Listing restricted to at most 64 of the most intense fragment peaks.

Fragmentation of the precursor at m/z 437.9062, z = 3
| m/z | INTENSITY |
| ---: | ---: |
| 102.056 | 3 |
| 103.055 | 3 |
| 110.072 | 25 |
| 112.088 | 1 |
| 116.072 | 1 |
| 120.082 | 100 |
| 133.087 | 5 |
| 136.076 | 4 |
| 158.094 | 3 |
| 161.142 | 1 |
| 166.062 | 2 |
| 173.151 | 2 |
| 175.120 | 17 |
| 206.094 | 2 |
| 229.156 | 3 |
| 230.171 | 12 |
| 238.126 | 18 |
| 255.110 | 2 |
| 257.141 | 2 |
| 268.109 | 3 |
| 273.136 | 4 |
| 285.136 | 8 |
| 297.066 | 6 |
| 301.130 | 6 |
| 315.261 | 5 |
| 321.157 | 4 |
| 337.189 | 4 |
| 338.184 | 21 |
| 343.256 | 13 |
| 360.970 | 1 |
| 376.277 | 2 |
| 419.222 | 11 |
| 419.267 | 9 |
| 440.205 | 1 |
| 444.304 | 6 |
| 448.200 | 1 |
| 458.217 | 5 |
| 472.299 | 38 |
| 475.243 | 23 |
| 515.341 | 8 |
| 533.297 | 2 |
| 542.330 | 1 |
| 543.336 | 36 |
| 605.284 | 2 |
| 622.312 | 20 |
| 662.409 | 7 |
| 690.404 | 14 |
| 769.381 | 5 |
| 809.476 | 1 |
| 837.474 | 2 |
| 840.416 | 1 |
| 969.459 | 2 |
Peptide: (tmt)-LEAFFHYR (99%)
Modifications: a TMT 6/10/11-plex tag on the N-terminus
Calculated monoisotopic mass: 1310.6974 Da
Precursor error: -0.5 ppm
Share of listed intensity explained: 88%
Bond coverage: 7 of 7
Source protein: Oligoribonuclease (orn, Q0K883)
Protein positions: 131-138
Protein's organism: Cupriavidus necator
Precursor neutral mass: 1310.697 Da
Order not shown by the fragments: none
Matched peaks: y1+ (175.120), y2+ (338.184), y3+ (475.243), y3++ (238.126), y4+ (622.312), y5+ (769.381), y6+ (840.416), y7+ (969.459), b1+ (343.256), b2+ (472.299), b3+ (543.336), b4+ (690.404), b5+ (837.474), y1-NH3+ (158.094), y2-NH3+ (321.157), y3-NH3+ (458.217), y4-NH3+ (605.284), a1+ (315.261), a2+ (444.304), a3+ (515.341), a4+ (662.409), a5+ (809.476), internal FH-CO (257.141), internal HY-CO (273.136), internal FH (285.136), internal HY (301.130), internal FHY (448.200), Imm-E (102.056), Imm-H (110.072), Imm-R-NH3 (112.088), Imm-F (120.082), Imm-Y (136.076), whole tag (230.171)

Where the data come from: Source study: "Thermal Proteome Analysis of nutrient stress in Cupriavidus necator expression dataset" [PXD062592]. Organism: Cupriavidus necator H16. The enzyme used for digestion was trypsin. Recorded on Q Exactive. The software merged each recognised isotope cluster into one peak at charge 1.